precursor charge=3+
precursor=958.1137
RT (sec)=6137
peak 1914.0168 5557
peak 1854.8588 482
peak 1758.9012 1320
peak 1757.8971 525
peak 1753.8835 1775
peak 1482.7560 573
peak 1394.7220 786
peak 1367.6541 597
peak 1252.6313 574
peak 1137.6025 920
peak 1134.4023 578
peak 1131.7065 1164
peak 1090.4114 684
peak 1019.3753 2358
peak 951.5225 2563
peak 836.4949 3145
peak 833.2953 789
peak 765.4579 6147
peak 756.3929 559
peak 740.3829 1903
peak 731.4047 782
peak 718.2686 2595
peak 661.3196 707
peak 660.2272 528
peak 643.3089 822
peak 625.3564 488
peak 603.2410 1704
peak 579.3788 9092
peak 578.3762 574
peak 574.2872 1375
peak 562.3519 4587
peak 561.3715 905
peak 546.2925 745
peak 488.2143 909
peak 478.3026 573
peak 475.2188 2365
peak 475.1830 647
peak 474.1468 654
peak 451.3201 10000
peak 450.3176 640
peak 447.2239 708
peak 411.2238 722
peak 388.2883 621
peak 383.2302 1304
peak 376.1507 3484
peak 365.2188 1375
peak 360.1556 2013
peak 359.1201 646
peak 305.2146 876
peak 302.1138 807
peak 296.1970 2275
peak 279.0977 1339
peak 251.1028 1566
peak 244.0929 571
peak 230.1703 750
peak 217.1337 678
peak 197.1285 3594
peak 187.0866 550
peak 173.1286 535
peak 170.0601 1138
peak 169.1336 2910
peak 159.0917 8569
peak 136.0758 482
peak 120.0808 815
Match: DYPVVSIEDPFDQDDWDAWQK[TMTpro] (0.99)
Chemical formula: C125[13C]7H183N27[15N]2O43; Cleavages seen: 14 of 20; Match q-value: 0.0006; Order not fixed by the main ion series: D1-Y2, I7-D9, P10-Q13
Assigned peaks:
451.32	y1
579.38	y2
765.46	y3
383.23	y3^2
836.49	y4
951.52	y5
1137.60	y6
1252.63	y7
1367.65	y8
1854.86	y12
279.10	b2
376.15	b3
475.22	b4
574.29	b5
661.32	b6
561.37	y2-H2O
562.35	y2-NH3
643.31	b6-H2O
756.39	b7-H2O
251.10	a2
447.22	a4
546.29	a5
169.13	internal PV-CO
197.13	internal PV
244.09	internal DQ
296.20	internal PVV
302.11	internal DW
359.12	internal DQD
360.16	internal DPF
474.15	internal DQDD
475.18	internal DPFD
488.21	internal PFDQ
603.24	internal PFDQD
625.36	internal PVVSIE
718.27	internal PFDQDD
120.08	imm(F)
136.08	imm(Y)
159.09	imm(W)
305.21	intact tag

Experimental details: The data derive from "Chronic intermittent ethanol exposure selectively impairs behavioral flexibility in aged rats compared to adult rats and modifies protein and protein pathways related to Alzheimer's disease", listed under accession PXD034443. The sample was taken from Rattus norvegicus. Sample details: material: hippocampus; time: young adult (8 weeks old at start); tmt mix: ethanol gavage and water gavage rats; fraction: 12. The proteins underwent trypsin digestion. Spectrometer: Q Exactive HF.